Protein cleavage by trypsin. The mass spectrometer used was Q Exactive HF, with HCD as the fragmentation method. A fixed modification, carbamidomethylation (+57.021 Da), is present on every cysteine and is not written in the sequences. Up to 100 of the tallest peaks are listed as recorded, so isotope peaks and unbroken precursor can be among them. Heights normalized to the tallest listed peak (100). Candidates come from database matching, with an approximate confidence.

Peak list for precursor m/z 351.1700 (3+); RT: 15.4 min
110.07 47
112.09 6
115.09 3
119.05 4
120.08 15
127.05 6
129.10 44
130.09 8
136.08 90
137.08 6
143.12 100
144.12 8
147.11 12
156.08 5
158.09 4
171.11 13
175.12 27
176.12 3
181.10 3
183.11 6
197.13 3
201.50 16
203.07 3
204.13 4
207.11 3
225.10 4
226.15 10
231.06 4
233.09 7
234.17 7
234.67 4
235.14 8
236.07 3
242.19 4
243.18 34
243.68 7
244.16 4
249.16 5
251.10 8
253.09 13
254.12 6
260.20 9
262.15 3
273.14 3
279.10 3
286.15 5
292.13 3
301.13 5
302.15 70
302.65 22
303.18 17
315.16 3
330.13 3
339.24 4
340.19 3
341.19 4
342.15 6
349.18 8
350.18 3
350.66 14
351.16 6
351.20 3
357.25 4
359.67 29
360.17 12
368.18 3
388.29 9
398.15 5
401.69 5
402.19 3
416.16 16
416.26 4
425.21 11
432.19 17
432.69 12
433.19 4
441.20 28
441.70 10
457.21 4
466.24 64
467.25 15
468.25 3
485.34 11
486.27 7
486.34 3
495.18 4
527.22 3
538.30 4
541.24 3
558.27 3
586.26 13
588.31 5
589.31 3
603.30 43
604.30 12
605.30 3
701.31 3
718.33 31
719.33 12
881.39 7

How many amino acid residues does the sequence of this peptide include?
Residues: 8.

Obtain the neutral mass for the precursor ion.
Take the m/z, subtract 1.00728, multiply what remains by 3, and you get 1050.488 Da.

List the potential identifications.
AVYDHYQR (prob. 99%)

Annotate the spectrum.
[(110.07, "imm(H)"), (112.09, "imm(R-NH3)"), (136.08, "imm(Y)"), (137.08, "imm(Y) 13C"), (143.12, "a2+"), (144.12, "a2+ 13C"), (158.09, "y1-NH3+"), (171.11, "b2+"), (175.12, "y1+"), (176.12, "y1+ 13C"), (225.10, "internal-DH-CO"), (251.10, "internal-YD-CO"), (253.09, "internal-DH"), (273.14, "internal-HY-CO"), (279.10, "internal-YD"), (286.15, "y2-NH3+"), (292.13, "internal-YQ"), (301.13, "internal-HY"), (302.15, "y4++"), (302.65, "y4++ 13C"), (303.18, "y2+"), (359.67, "y5++"), (360.17, "y5++ 13C"), (416.16, "internal-YDH"), (432.19, "y6-H2O++"), (432.69, "y6-NH3++"), (433.19, "y6-NH3++ 13C"), (441.20, "y6++"), (441.70, "y6++ 13C"), (466.24, "y3+"), (467.25, "y3+ 13C"), (468.25, "y3+ 13C2"), (558.27, "a5+"), (586.26, "b5+"), (603.30, "y4+"), (604.30, "y4+ 13C"), (605.30, "y4+ 13C2"), (701.31, "y5-NH3+"), (718.33, "y5+"), (719.33, "y5+ 13C"), (881.39, "y6+")]

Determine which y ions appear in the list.
y1, y2, y3, y4, y5 and y6.